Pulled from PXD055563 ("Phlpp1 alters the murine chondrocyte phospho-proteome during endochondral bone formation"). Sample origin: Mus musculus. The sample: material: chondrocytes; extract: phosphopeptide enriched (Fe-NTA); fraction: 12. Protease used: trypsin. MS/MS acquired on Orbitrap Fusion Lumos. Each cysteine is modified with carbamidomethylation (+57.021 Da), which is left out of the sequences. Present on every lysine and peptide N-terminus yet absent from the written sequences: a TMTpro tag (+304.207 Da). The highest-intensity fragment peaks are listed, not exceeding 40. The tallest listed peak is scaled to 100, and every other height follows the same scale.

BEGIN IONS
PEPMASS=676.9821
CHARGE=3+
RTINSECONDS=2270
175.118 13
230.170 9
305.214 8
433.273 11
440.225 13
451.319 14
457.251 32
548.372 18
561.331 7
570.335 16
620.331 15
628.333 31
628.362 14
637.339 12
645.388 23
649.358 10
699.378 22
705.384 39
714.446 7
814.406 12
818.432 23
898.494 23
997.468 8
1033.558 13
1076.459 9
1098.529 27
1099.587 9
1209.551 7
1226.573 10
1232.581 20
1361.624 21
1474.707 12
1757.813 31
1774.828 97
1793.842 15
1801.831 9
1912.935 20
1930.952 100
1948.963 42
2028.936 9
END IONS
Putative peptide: REDQTNS(ph)DELPGQR
Confidence: high, 90%
Could also be: REDQT(ph)NSDELPGQR, very low, 5%
Mods: phosphorylation on S7
Chemical formula: C72[13C]7H131N24[15N]2O34P
Calculated mass: 2027.9234 Da
Precursor error: +0.5 ppm
Backbone bonds with an ion: 6 of 13
Protein's organism: Mus musculus
Measured neutral mass: 2027.924 Da
Residues whose order the peaks leave open: R1-D3, Q4-S7, P11-Q13
Peak identities under the best match: y_1 = 175.118 | y_4 = 457.251 | y_5 = 570.335 | y_6 = 699.378 | y_7 = 814.406 | b_3 = 705.384 | y_4-NH3 = 440.225 | y_9-H3PO4 = 997.468 | y_11-H3PO4 = 1226.573 | b_8-H3PO4 = 1232.581 | b_9-H3PO4 = 1361.624 | b_10-H3PO4 = 1474.707 | prec = 2028.936 | intact tag = 305.214